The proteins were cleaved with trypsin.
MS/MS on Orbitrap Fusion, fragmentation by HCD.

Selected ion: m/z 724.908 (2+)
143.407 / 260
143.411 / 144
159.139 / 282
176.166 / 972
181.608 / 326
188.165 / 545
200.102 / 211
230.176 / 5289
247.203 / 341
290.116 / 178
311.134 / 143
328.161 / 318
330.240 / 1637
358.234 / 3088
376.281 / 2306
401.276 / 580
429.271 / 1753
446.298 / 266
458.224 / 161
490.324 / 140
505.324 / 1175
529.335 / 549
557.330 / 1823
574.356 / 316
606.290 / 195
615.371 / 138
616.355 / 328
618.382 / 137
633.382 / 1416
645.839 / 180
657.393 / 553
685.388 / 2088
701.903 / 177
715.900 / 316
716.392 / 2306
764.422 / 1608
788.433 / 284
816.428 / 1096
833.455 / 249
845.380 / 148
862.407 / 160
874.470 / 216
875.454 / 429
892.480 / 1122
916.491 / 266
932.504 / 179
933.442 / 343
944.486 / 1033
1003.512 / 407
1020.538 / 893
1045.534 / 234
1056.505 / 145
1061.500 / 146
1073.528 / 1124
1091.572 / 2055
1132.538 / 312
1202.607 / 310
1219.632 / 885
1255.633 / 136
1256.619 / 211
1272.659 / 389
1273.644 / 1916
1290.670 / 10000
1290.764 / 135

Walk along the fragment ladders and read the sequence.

Taking the precursor at m/z 724.908 with its charge of 2+, we get a neutral mass of 1447.801 Da.

y ions: C-terminus first, starting mass water plus a proton (19.018):
y1 376.281: +357.263 = K(+229.16)
y2 505.324: +129.043 = E
y3 633.382: +128.058 = Q
y4 764.422: +131.040 = M
y5 892.480: +128.058 = Q
y6 1020.538: +128.058 = Q
y7 1091.572: +71.034 = A
Difference between MH+ and the last y ion: 357.24 = Q with the terminal +229.16

b series | from N-terminus | start H+ (1.007):
b1 358.234: +357.227 = Q with the terminal +229.16
b2 429.271: +71.037 = A
b3 557.330: +128.059 = Q
b4 685.388: +128.058 = Q
b5 816.428: +131.040 = M
b6 944.486: +128.058 = Q
b7 1073.528: +129.042 = E
Going from the last b ion to the whole peptide (MH+ minus water): 357.27 = K(+229.16)

(tmt)-QAQQMQEK(tmt), calculated mass 1447.786 Da, is the peptide that was matched.

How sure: 0.99
What each peak is:
200.10,internal-AQ
328.16,internal-AQQ
330.24,a1+
358.23,b1+
376.28,y1+
401.28,a2+
429.27,b2+
505.32,y2+
529.34,a3+
557.33,b3+
615.37,y3-H2O+
616.36,y3-NH3+
633.38,y3+
657.39,a4+
685.39,b4+
715.90,prec-H2O++
716.39,prec-NH3++
764.42,y4+
788.43,a5+
816.43,b5+
874.47,y5-H2O+
875.45,y5-NH3+
892.48,y5+
916.49,a6+
944.49,b6+
1003.51,y6-NH3+
1020.54,y6+
1045.53,a7+
1056.51,b7-NH3+
1073.53,b7+
1091.57,y7+